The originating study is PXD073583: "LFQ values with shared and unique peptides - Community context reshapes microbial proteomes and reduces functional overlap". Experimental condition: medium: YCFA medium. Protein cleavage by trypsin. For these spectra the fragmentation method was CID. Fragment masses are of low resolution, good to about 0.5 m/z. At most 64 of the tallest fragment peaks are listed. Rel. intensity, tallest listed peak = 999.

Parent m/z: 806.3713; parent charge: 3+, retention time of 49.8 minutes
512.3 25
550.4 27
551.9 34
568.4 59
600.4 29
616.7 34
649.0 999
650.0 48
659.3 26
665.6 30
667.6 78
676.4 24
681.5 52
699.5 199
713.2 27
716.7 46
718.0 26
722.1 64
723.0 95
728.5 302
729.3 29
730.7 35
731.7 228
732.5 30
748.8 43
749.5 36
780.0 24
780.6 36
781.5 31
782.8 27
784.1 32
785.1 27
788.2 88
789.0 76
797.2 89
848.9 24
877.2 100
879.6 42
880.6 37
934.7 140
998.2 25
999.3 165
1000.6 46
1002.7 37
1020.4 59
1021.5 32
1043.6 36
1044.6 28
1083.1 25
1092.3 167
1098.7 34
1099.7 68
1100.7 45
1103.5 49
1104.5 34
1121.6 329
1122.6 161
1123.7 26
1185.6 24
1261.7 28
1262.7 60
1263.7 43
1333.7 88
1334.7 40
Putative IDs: {"AYWEDGAQVTPPHDTGIM[Oxidation]DAVK": "99%"}
Modifications: oxidation on M18 | Theoretical neutral mass: 2416.1005 Da | Precursor error: -3.5 ppm | Share of listed intensity explained: 53% | Backbone bonds with an ion: 7 of 21 | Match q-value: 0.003 | Observed mass: 2416.092 Da | Residues the ladder does not order: A1-Y2, G6-V9, P12-K22
Assignments:
512.3 25 ?
550.4 27 ?
551.9 34 ?
568.4 59 ?
600.4 29 y11++
616.7 34 ?
649.0 999 y12++
650.0 48 ?
659.3 26 ?
665.6 30 ?
667.6 78 ?
676.4 24 ?
681.5 52 ?
699.5 199 y13++
713.2 27 ?
716.7 46 ?
718.0 26 ?
722.1 64 ?
723.0 95 ?
728.5 302 y20+++
729.3 29 ?
730.7 35 ?
731.7 228 ?
732.5 30 ?
748.8 43 ?
749.5 36 ?
780.0 24 ?
780.6 36 ?
781.5 31 ?
782.8 27 ?
784.1 32 ?
785.1 27 ?
788.2 88 ?
789.0 76 ?
797.2 89 ?
848.9 24 ?
877.2 100 y17++
879.6 42 ?
880.6 37 ?
934.7 140 y18++
998.2 25 ?
999.3 165 y19++
1000.6 46 ?
1002.7 37 ?
1020.4 59 b9
1021.5 32 b9 iso1
1043.6 36 ?
1044.6 28 ?
1083.1 25 ?
1092.3 167 y20++
1098.7 34 ?
1099.7 68 ?
1100.7 45 ?
1103.5 49 ?
1104.5 34 ?
1121.6 329 b10
1122.6 161 b10 iso1
1123.7 26 ?
1185.6 24 ?
1261.7 28 ?
1262.7 60 ?
1263.7 43 ?
1333.7 88 ?
1334.7 40 ?